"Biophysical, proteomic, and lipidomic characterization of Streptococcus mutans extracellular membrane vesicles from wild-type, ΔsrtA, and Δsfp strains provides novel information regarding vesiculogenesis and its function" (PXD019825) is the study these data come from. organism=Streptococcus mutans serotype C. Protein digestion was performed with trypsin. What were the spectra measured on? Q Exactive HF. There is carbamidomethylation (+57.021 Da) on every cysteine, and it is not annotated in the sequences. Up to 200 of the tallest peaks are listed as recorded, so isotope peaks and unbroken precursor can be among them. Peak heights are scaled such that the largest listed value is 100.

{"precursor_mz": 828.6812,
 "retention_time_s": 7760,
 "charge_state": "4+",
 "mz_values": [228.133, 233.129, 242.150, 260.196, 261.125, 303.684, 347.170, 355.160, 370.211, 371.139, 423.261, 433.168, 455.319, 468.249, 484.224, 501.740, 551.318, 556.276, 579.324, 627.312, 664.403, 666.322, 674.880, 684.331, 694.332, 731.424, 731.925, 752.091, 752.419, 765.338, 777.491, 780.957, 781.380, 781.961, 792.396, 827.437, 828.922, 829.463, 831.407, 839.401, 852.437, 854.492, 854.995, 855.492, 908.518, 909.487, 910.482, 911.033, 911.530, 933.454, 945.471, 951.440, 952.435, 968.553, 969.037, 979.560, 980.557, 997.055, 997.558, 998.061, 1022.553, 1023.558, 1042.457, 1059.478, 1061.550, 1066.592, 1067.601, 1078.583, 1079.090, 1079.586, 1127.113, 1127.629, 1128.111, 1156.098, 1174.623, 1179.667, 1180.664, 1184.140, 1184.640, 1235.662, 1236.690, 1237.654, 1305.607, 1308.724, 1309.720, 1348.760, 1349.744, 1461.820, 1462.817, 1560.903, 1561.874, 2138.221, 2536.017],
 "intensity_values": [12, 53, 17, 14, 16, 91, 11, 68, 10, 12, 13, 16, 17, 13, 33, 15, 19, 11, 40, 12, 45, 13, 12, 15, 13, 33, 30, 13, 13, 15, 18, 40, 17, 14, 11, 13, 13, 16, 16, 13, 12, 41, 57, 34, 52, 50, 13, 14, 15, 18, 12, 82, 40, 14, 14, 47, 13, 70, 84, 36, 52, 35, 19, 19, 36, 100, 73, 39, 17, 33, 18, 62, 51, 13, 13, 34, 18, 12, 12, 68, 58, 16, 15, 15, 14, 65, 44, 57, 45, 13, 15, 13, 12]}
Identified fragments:
y4+ 579.32
y6+ +SD 781.38
y7+ +K 909.49
y8+ +L 1022.55
y10+ +NV 1235.66
y11+ +I 1348.76
y11++ 674.88
y12+ +I 1461.82
y12++ 731.42
y13+ +V 1560.90
y13++ 780.96
y14++ +F 854.49
y15++ +L 911.03
y16++ +D 968.55
y17++ +G 997.06
y18++ +Y 1078.58
y19++ +P 1127.11
y21++ +GG 1184.14
b3+ +LAG 242.15
b4+ +Q 370.21
b6+ +GE 556.28
b7+ +A 627.31
b8+ +G 684.33
b9+ +F 831.41
b12+ +NGG 1059.48
b8-H2O+ 666.32
b12-NH3+ 1042.46
int. PYGD 433.17
y12++ isotope 731.93
y14++ isotope 855.00
y14++ 2nd isotope 855.49
y15++ isotope 911.53
y17++ isotope 997.56
y17++ 2nd isotope 998.06
y8+ isotope 1023.56
y18++ isotope 1079.09
y18++ 2nd isotope 1079.59
y21++ isotope 1184.64
y12+ isotope 1462.82
What it could be: {"LAGQGEAGFNGGPYGDLFVIINVLKSDKFER": "99%"}
Chemical formula: C151H231N39O45 | Monoisotopic mass: 3310.6986 Da | Error: -0.9 ppm | Backbone bonds with an ion: 21 of 30 | Protein match: Chaperone protein DnaJ (dnaJ, Q8DWH2) | Protein positions: 234-264 | Precursor neutral mass: 3310.696 Da | Residues whose order the peaks leave open: L1-G3, G5-E6, N22-V23, S26-D27, K28-R31